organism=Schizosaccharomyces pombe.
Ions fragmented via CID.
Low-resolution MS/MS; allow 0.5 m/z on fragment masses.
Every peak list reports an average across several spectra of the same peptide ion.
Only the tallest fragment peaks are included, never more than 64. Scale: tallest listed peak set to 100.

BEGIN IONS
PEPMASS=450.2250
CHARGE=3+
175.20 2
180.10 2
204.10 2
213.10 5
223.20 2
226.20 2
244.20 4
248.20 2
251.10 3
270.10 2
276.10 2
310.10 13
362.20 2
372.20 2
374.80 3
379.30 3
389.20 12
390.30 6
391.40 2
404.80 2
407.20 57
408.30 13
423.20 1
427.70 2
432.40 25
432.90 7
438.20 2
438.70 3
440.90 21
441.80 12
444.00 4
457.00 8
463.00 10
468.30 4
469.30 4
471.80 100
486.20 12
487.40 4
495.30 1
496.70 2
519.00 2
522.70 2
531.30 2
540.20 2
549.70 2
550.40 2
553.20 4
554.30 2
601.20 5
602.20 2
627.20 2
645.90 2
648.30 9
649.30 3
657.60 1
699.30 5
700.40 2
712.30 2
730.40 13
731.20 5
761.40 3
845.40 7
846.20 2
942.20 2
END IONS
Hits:
1) RLHPDEDQNPK (99%)
Molecular formula: C56H89N19O20
Calculated monoisotopic mass: 1347.6531 Da
Protein match: DnaJ homolog 1, mitochondrial (mdj1, P87239)
Protein positions: 512-522
Labelled peaks: [(204.10, "b3++"), (244.20, "y2"), (310.10, "b5++"), (374.80, "b6++"), (379.30, "a3"), (389.20, "b3-H2O"), (407.20, "b3"), (408.30, "b3 isotope"), (432.40, "b7++"), (463.00, "y8-H2O++ or y8-NH3++"), (468.30, "y4-H2O"), (469.30, "y4-NH3"), (471.80, "y8++"), (486.20, "y4"), (487.40, "y4 isotope"), (553.20, "b9++"), (601.20, "y5"), (602.20, "y5 isotope"), (730.40, "y6")]